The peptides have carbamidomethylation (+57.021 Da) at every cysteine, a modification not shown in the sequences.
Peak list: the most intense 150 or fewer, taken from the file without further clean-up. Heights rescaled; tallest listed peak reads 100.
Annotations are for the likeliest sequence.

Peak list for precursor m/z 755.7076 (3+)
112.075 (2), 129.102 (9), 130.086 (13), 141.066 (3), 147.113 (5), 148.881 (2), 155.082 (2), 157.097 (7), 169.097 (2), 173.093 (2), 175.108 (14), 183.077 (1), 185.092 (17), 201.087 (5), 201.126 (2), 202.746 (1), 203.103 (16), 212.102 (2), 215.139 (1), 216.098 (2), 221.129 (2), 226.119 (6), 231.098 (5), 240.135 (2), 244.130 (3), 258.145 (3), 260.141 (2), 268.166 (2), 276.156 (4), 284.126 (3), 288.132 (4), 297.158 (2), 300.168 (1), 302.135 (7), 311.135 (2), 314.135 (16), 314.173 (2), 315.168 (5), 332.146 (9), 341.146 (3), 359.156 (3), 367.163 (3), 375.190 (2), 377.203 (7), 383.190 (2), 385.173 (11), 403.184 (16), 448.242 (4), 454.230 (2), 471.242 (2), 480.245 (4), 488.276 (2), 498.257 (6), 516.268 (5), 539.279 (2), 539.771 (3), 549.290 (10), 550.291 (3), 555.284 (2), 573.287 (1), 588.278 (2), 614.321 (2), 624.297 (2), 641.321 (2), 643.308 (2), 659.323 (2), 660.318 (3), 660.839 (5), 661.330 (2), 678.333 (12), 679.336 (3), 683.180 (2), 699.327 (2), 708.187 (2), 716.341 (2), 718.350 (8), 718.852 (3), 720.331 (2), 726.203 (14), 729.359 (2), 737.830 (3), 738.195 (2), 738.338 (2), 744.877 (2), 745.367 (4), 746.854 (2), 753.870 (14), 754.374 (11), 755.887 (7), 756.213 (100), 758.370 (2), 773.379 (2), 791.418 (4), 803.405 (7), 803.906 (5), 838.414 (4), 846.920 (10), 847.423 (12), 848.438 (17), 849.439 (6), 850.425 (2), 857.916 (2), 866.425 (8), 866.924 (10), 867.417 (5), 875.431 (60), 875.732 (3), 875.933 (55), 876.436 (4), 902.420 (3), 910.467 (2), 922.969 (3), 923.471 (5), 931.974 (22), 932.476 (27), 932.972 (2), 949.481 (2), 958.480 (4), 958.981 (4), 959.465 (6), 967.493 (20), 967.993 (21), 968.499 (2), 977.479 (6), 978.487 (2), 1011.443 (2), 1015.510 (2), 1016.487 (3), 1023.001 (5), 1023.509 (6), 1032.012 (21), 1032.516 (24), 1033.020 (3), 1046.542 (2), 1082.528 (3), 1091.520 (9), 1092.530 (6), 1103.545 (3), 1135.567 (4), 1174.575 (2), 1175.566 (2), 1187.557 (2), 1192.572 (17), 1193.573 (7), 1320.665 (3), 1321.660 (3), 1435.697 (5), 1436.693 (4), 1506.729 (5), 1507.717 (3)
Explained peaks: 147.11 (y1), 276.16 (y2), 377.20 (y3), 448.24 (y4), 549.29 (y5), 678.33 (y6), 791.42 (y7), 848.44 (y8), 977.48 (y9), 1091.52 (y10), 1192.57 (y11), 1320.67 (y12), 660.84 (y12^2+), 1435.70 (y13), 718.35 (y13^2+), 1506.73 (y14), 753.87 (y14^2+), 803.41 (y15^2+), 846.92 (y16^2+), 875.43 (y17^2+), 931.97 (y18^2+), 967.49 (y19^2+), 1032.01 (y20^2+), 1082.53 (y21^2+), 203.10 (b2), 332.15 (b3), 403.18 (b4), 516.27 (b5), 573.29 (b6), 660.32 (b7), 129.10 (y1-18), 130.09 (y1-17), 258.15 (y2-18), 959.47 (y9-18), 588.28 (y11-17^2+), 838.41 (y16-17^2+), 866.43 (y17-18^2+), 866.92 (y17-17^2+), 922.97 (y18-18^2+), 958.48 (y19-18^2+), 1023.00 (y20-18^2+), 185.09 (b2-18), 314.14 (b3-18), 385.17 (b4-18), 498.26 (b5-18), 555.28 (b6-18), 175.11 (a2), 375.19 (a4), 488.28 (a5), 155.08 (int. TA-18), 173.09 (int. TA), 183.08 (int. EA-18), 201.09 (int. EA), 216.10 (int. TN), 231.10 (int. TE), 244.13 (int. DK), 284.13 (int. TEA-18), 302.14 (int. TEA), 314.17 (int. EAL), 315.17 (int. ADK), 550.29 (y5 13C), 679.34 (y6 13C), 718.85 (y13^2+ 13C), 754.37 (y14^2+ 13C), 803.91 (y15^2+ 13C), 847.42 (y16^2+ 13C), 849.44 (y8 13C), 875.93 (y17^2+ 13C), 876.44 (y17^2+ 13C2), 923.47 (y18-18^2+ 13C), 932.48 (y18^2+ 13C), 932.97 (y18^2+ 13C2), 958.98 (y19-18^2+ 13C), 967.99 (y19^2+ 13C), 968.50 (y19^2+ 13C2), 978.49 (y9 13C), 1023.51 (y20-18^2+ 13C), 1032.52 (y20^2+ 13C), 1033.02 (y20^2+ 13C2), 1092.53 (y10 13C), 1193.57 (y11 13C), 1321.66 (y12 13C), 1436.69 (y13 13C)
ID: TTEALGSVADKTNEGIETATEK, 0.99
PTMs: none
Mass error: -0.4 ppm
Organism: Pisum sativum
Neutral mass: 2264.101 Da

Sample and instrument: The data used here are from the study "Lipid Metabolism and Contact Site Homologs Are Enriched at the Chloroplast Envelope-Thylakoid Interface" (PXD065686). Species sampled: Lathyrus oleraceus. Experimental condition: material: chloroplast membrane fraction; extract: sucrose gradient membrane fraction, in-gel tryptic digest. The digestion used trypsin. Run on Orbitrap Eclipse.